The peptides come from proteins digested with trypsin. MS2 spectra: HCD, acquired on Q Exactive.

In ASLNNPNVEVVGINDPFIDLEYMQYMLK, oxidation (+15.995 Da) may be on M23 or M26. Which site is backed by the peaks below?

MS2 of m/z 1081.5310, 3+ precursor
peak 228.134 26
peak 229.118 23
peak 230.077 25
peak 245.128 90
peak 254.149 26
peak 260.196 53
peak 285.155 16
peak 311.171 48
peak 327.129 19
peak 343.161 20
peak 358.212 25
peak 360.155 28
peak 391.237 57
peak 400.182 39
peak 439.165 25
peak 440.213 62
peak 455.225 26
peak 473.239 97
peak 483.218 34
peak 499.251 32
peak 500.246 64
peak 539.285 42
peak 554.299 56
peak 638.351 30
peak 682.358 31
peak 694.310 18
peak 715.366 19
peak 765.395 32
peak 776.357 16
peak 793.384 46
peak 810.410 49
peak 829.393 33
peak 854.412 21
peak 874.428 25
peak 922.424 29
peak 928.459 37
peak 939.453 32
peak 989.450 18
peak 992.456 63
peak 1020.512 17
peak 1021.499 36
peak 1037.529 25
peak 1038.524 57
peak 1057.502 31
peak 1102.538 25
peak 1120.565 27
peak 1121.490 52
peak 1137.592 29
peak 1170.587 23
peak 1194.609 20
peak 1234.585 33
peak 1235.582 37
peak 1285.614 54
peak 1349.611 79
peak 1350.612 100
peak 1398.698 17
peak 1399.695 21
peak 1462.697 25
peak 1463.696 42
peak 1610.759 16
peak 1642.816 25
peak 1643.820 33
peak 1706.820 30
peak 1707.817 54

The modification lies on M23, hence ASLNNPNVEVVGINDPFIDLEYM(ox)QYMLK. For y3 at 391.237, y4 at 554.299 and y5 at 682.358, M23 gives a match and placement on M26 gives none.

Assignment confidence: 0.99
Annotation: 228.134 = LN internal, 229.118 = VE internal, 230.077 = ND internal, 245.128 = PF internal, 254.149 = b3-18, 260.196 = y2, 285.155 = GIN internal, 311.171 = PNV internal, 327.129 = NDP internal, 343.161 = NVE internal, 358.212 = PFI internal, 360.155 = DPF internal, 391.237 = y3, 400.182 = GIND internal, 439.165 = YM(ox)Q internal, 440.213 = PNVE internal, 473.239 = DPFI internal, 483.218 = b5-17, 500.246 = b5, 539.285 = PNVEV internal, 554.299 = y4, 638.351 = PNVEVV internal, 682.358 = y5, 694.310 = b7-17, 715.366 = PFIDLE internal, 765.395 = y6-64, 793.384 = b8-17, 810.410 = b8, 829.393 = y6, 922.424 = b9-17, 928.459 = y7-64, 939.453 = b9, 992.456 = y7, 1020.512 = b10-18, 1021.499 = b10-17, 1038.524 = b10, 1057.502 = y8-64, 1120.565 = b11-17, 1121.490 = y8, 1137.592 = b11, 1170.587 = y9-64, 1194.609 = b12, 1234.585 = y9, 1235.582 = y9+i, 1285.614 = y10-64, 1349.611 = y10, 1350.612 = y10+i, 1398.698 = y11-64, 1399.695 = y11-64+i, 1462.697 = y11, 1463.696 = y11+i, 1642.816 = y13-64, 1643.820 = y13-64+i, 1706.820 = y13, 1707.817 = y13+i